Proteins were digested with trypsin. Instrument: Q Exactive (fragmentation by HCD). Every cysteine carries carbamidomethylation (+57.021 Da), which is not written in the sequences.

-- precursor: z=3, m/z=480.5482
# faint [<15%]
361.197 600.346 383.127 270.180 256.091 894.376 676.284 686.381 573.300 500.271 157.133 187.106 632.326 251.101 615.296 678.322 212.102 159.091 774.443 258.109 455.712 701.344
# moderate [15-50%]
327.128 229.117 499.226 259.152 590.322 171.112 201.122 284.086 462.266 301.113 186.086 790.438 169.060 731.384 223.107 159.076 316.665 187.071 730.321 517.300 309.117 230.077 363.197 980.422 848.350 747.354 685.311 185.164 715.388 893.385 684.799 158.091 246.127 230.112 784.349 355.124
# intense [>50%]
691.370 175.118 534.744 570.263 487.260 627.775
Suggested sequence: ANDAASYDDWRR 99%
Calculated monoisotopic mass: 1438.6226 Da
Bond coverage: 10 of 11
Precursor neutral mass: 1438.623 Da
Residues the ladder does not order: W10-R11
Ions assigned: 175.118 (y1); 517.300 (y3); 259.152 (y3 2+); 632.326 (y4); 316.665 (y4 2+); 747.354 (y5); 455.712 (y6 2+); 499.226 (y7 2+); 534.744 (y8 2+); 570.263 (y9 2+); 627.775 (y10 2+); 684.799 (y11 2+); 186.086 (b2); 301.113 (b3); 500.271 (y3-NH3); 615.296 (y4-NH3); 730.321 (y5-NH3); 893.385 (y6-NH3); 980.422 (y7-NH3); 676.284 (y11-NH3 2+); 169.060 (b2-NH3); 284.086 (b3-NH3); 355.124 (b4-NH3); 158.091 (a2); 159.076 (int AS); 187.071 (int DA); 212.102 (int AAS-H2O); 223.107 (int SY-CO); 230.077 (int ND); 230.112 (int AAS); 251.101 (int SY); 258.109 (int DAA); 159.091 (W immonium)